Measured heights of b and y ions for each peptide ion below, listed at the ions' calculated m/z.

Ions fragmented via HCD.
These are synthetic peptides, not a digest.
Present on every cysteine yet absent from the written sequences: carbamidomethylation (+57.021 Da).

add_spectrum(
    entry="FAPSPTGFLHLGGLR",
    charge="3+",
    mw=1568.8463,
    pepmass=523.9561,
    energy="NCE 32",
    peak_list={175.119: (80, "y1"), 219.113: (242, "b2"), 326.698: (73, "y6(2+)"), 402.246: (201, "y4"), 403.198: (68, "b4"), 485.285: (117, "y9(2+)"), 515.330: (149, "y5"), 535.809: (178, "y10(2+)"), 584.335: (1000, "y11(2+)"), 627.851: (250, "y12(2+)"), 652.389: (246, "y6"), 676.378: (172, "y13(2+)"), 765.473: (99, "y7"), 969.563: (161, "y9"), 1070.611: (82, "y10"), 1167.663: (61, "y11")}
)

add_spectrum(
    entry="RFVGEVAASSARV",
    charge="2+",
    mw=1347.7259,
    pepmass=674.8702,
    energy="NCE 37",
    peak_list={118.086: (54, "y1"), 274.187: (80, "y2"), 304.177: (138, "b2"), 344.692: (107, "b6(2+)"), 345.224: (91, "y3"), 380.211: (336, "b7(2+)"), 380.719: (87, "y8(2+)"), 403.245: (100, "b3"), 415.730: (201, "b8(2+)"), 432.257: (92, "y4"), 459.246: (86, "b9(2+)"), 460.267: (65, "b4"), 519.289: (104, "y5"), 589.309: (711, "b5"), 590.326: (285, "y6"), 616.331: (1000, "b12(2+)"), 661.363: (640, "y7"), 688.378: (602, "b6"), 759.415: (674, "b7"), 760.431: (602, "y8"), 830.452: (507, "b8"), 889.474: (254, "y9"), 917.484: (269, "b9"), 946.495: (877, "y10"), 1004.516: (287, "b10"), 1045.564: (537, "y11"), 1075.553: (383, "b11"), 1192.632: (577, "y12")}
)

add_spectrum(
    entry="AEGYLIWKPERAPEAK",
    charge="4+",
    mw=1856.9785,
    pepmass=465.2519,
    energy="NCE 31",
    peak_list={147.113: (205, "y1"), 201.087: (375, "b2"), 218.150: (465, "y2"), 258.108: (18, "b3"), 258.145: (11, "y5(2+)"), 336.195: (28, "y6(2+)"), 404.556: (55, "y10(3+)"), 421.172: (13, "b4"), 442.251: (80, "y11(3+)"), 444.245: (75, "y4"), 449.243: (391, "y8(2+)"), 479.945: (235, "y12(3+)"), 513.291: (488, "y9(2+)"), 515.282: (36, "y5"), 534.300: (56, "y13(3+)"), 553.307: (273, "y14(3+)"), 571.298: (25, "b15(3+)"), 596.321: (30, "y15(3+)"), 606.330: (882, "y10(2+)"), 647.340: (11, "b6"), 662.872: (695, "y11(2+)"), 671.383: (37, "y6"), 719.414: (584, "y12(2+)"), 756.404: (39, "b13(2+)"), 800.426: (21, "y7"), 800.946: (31, "y13(2+)"), 820.925: (19, "b14(2+)"), 829.457: (38, "y14(2+)"), 897.479: (1000, "y8"), 1025.574: (87, "y9"), 1211.653: (40, "y10")}
)

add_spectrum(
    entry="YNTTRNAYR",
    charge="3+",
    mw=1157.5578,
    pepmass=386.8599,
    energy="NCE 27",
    peak_list={175.119: (123, "y1"), 262.135: (17, "y4(2+)"), 278.114: (40, "b2"), 338.182: (49, "y2"), 340.185: (46, "y5(2+)"), 390.709: (110, "y6(2+)"), 409.219: (21, "y3"), 441.233: (588, "y7(2+)"), 498.254: (1000, "y8(2+)"), 523.262: (45, "y4"), 821.390: (20, "b7")}
)

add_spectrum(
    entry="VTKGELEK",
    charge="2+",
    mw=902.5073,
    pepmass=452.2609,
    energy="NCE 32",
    peak_list={147.113: (866, "y1"), 201.123: (506, "b2"), 352.203: (246, "y6(2+)"), 402.727: (950, "y7(2+)"), 575.304: (1000, "y5"), 703.398: (979, "y6")}
)

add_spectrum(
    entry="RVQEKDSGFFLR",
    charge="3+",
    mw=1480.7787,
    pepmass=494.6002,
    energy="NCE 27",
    peak_list={175.119: (139, "y1"), 192.621: (11, "b3(2+)"), 218.139: (10, "y3(2+)"), 256.177: (99, "b2"), 257.143: (8, "b4(2+)"), 288.203: (82, "y2"), 291.674: (36, "y4(2+)"), 321.190: (65, "b5(2+)"), 363.700: (23, "y6(2+)"), 378.704: (1000, "b6(2+)"), 384.235: (295, "b3"), 421.214: (19, "y7(2+)"), 422.220: (288, "b7(2+)"), 435.271: (436, "y3"), 450.730: (80, "b8(2+)"), 513.278: (727, "b4"), 524.265: (73, "b9(2+)"), 549.783: (13, "y9(2+)"), 582.340: (281, "y4"), 597.799: (47, "b10(2+)"), 613.812: (18, "y10(2+)"), 639.361: (592, "y5"), 641.373: (255, "b5"), 654.341: (36, "b11(2+)"), 663.346: (36, "y11(2+)"), 726.393: (680, "y6"), 756.400: (86, "b6"), 841.420: (599, "y7"), 843.432: (43, "b7"), 900.453: (13, "b8"), 969.515: (22, "y8")}
)

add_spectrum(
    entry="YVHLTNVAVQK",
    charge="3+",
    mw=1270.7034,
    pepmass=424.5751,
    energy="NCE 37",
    peak_list={147.113: (302, "y1"), 187.624: (20, "y3(2+)"), 263.139: (27, "b2"), 275.171: (377, "y2"), 307.668: (30, "b5(2+)"), 374.240: (407, "y3"), 400.198: (1000, "b3"), 445.277: (591, "y4"), 513.282: (240, "b4"), 544.345: (63, "y5"), 614.330: (137, "b5"), 728.373: (174, "b6"), 827.441: (48, "b7")}
)

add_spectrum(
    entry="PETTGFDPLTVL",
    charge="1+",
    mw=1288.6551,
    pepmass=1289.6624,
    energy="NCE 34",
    peak_list={132.102: (10, "y1"), 227.103: (1000, "b2"), 231.170: (46, "y2"), 328.150: (947, "b3"), 332.218: (55, "y3"), 429.198: (208, "b4"), 445.302: (17, "y4"), 486.219: (190, "b5"), 542.355: (202, "y5"), 633.288: (236, "b6"), 657.382: (9, "y6"), 748.315: (906, "b7"), 845.368: (56, "b8"), 958.452: (62, "b9"), 1059.499: (33, "b10"), 1158.568: (8, "b11")}
)

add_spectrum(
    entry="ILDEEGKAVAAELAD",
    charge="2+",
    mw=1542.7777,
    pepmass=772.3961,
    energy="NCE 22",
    peak_list={134.045: (17, "y1"), 205.082: (165, "y2"), 227.175: (117, "b2"), 318.166: (188, "y3"), 342.202: (43, "b3"), 447.209: (114, "y4"), 471.245: (36, "b4"), 478.258: (4, "b9(2+)"), 513.777: (29, "b10(2+)"), 518.246: (67, "y5"), 549.295: (104, "b11(2+)"), 589.283: (108, "y6"), 600.288: (68, "b5"), 613.817: (1000, "b12(2+)"), 657.309: (13, "b6"), 659.312: (4, "y13(2+)"), 670.359: (585, "b13(2+)"), 688.351: (18, "y7"), 705.877: (258, "b14(2+)"), 715.854: (6, "y14(2+)"), 759.388: (9, "y8"), 785.404: (26, "b7"), 856.441: (38, "b8"), 887.483: (6, "y9"), 944.505: (35, "y10"), 955.509: (157, "b9"), 1026.547: (83, "b10"), 1073.547: (17, "y11"), 1097.584: (104, "b11"), 1202.590: (11, "y12"), 1226.626: (242, "b12"), 1317.617: (47, "y13"), 1339.710: (51, "b13"), 1430.701: (4, "y14")}
)